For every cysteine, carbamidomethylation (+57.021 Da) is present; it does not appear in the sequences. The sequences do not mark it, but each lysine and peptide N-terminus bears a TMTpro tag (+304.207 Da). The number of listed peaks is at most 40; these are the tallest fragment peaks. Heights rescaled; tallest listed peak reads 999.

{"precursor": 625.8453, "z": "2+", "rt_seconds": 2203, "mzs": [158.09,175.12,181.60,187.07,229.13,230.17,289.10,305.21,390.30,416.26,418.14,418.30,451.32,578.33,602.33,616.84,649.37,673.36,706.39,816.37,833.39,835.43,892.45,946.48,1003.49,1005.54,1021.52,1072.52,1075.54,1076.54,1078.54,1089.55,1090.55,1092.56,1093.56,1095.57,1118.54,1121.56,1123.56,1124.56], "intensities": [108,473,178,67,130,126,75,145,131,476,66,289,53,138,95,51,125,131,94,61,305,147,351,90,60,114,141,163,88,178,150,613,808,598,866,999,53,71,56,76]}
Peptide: ICAGEGLAR
How sure: very high
Elemental formula: C46[13C]7H92N14[15N]2O16S; Theoretical neutral mass: 1249.6773 Da; Mass error: -1.0 ppm; Matched intensity: 39%; Observed mass: 1249.676 Da
Peaks accounted for: 175.12 y1+ | 416.26 y4+ | 602.33 y6+ | 673.36 y7+ | 833.39 y8+ | 418.30 b1+ | 578.33 b2+ | 649.37 b3+ | 706.39 b4+ | 835.43 b5+ | 892.45 b6+ | 1005.54 b7+ | 158.09 y1-NH3+ | 229.13 y2-NH3+ | 816.37 y8-NH3+ | 390.30 a1+ | 616.84 parent-H2O++ | 289.10 internal-CAG | 418.14 internal-CAGE | 305.21 cleaved tag

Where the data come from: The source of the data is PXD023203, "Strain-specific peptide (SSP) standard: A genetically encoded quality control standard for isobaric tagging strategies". Species: Mus musculus. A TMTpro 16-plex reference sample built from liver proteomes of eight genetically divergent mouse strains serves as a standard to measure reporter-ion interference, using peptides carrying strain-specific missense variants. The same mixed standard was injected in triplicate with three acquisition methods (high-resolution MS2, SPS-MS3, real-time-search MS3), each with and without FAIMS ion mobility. The sample: material: liver; mixed channels: liver from 8 mouse strains (129S1/SvImJ, A/J, C57BL/6J, CAST/EiJ, NOD/ShiLtJ, NZO/HlLtJ, PWK/PhJ, WSB/EiJ). Proteins were proteolysed with trypsin. Data were collected with HCD fragmentation on Orbitrap Eclipse.